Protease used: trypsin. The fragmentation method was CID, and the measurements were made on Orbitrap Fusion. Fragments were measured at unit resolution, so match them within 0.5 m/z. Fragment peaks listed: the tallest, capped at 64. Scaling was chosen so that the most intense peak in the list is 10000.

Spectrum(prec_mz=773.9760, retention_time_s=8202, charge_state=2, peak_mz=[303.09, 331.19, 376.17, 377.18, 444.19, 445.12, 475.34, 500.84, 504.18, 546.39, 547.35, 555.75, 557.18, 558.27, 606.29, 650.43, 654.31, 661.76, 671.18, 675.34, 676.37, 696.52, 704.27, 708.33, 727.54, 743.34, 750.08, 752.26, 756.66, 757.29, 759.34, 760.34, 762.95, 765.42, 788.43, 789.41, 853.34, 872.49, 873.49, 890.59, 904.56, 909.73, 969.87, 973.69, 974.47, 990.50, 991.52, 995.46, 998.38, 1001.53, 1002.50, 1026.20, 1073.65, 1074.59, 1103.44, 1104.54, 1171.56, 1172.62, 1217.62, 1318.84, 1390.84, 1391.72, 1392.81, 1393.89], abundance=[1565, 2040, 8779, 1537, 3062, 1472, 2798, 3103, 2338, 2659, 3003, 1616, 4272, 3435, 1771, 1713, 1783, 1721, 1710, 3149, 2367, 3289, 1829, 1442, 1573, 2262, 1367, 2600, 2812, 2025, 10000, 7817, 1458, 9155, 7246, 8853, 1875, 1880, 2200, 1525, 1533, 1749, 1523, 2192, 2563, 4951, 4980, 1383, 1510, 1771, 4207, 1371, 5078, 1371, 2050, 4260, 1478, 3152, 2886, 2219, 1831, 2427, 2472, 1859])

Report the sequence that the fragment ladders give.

From precursor m/z 773.9760 and charge 2+, the neutral mass comes to 1545.937 Da.

y series, read from the C-terminus, beginning at water plus a proton (19.018):
y1 376.17: +357.15 = K(+229.16)
y2 475.34: +99.17 = V
y3 546.39: +71.05 = A
y4 675.34: +128.95 = E
y5 788.43: +113.09 = L/I
y7 990.50: +202.07 = possibly A + M, or D + S, or T + T
y8 1103.44: +112.94 = L/I
Last y ion to MH+: 443.50 = possibly D + V, or L/I + T, after taking off the terminal +229.16

Series: b; read from: N-terminus; start: a proton (1.007):
b1 331.19: +330.18 = T with the terminal +229.16
b2 444.19: +113.00 = L/I
b3 557.18: +112.99 = L/I
b5 759.34: +202.16 = possibly A + M, or D + S, or T + T
b6 872.49: +113.15 = L/I
b7 1001.53: +129.04 = E
b9 1171.56: +170.03 = possibly A + V, or G + L/I
Gap between the last b ion and the whole peptide (MH+, less water): 357.37 = K(+229.16)

So far the sequence reads [TMT6plex]-TLL[gap 202.16]LEAVK[TMT6plex], with masses in place of the unread parts. Any L could be I.

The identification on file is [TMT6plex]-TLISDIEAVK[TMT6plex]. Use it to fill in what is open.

SD weighs 202.059, for the gap of 202.16.
The peptide's calculated mass is 1545.938 Da.

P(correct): 99%
Annotation:
376.17 y1
475.34 y2
546.39 y3
675.34 y4
788.43 y5
990.50 y7
1103.44 y8
331.19 b1
444.19 b2
557.18 b3
759.34 b5
872.49 b6
1001.53 b7
1171.56 b9
303.09 a1
377.18 y1 M+1